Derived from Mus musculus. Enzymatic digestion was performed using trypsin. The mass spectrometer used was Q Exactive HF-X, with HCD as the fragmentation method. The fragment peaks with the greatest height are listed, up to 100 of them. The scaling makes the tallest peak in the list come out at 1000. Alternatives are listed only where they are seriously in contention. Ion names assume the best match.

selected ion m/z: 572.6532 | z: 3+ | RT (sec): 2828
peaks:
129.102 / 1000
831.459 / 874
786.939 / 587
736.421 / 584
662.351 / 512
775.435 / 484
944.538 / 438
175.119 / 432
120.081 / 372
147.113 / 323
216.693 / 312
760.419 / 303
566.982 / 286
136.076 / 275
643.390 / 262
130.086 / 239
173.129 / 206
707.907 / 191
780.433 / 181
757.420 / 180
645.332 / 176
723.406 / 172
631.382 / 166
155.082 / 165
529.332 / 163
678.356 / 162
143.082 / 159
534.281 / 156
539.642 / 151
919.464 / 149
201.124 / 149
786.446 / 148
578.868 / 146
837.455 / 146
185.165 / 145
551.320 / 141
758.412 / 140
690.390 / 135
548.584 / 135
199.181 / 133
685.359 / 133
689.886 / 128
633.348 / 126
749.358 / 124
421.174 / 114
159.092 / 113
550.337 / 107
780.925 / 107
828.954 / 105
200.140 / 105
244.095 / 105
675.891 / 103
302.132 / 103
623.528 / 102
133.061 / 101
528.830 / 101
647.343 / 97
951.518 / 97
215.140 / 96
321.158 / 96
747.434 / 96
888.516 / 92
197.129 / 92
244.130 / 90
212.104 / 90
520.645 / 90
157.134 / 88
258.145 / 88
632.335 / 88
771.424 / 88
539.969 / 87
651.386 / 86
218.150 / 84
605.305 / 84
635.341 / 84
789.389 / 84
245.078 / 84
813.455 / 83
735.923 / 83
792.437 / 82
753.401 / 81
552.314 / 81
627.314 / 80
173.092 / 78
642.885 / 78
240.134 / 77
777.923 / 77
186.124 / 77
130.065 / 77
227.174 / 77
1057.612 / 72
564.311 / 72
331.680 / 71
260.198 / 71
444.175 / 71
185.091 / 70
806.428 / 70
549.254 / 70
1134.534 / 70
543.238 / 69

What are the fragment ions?
175.119 → y1
550.337 → y4
651.386 → y5
837.455 → y6
951.518 → y7
723.406 → y11²⁺
780.433 → y12²⁺
633.348 → b10²⁺
689.886 → b11²⁺
771.424 → b12²⁺
321.158 → y2-NH3
635.341 → b5-NH3
747.434 → b6-H2O
566.982 → precursor-NH3³⁺
136.076 → imm(Y)
159.092 → imm(W)
690.390 → b11²⁺ iso1

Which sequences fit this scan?
RNPRQINWTVLYR (prob. 99%)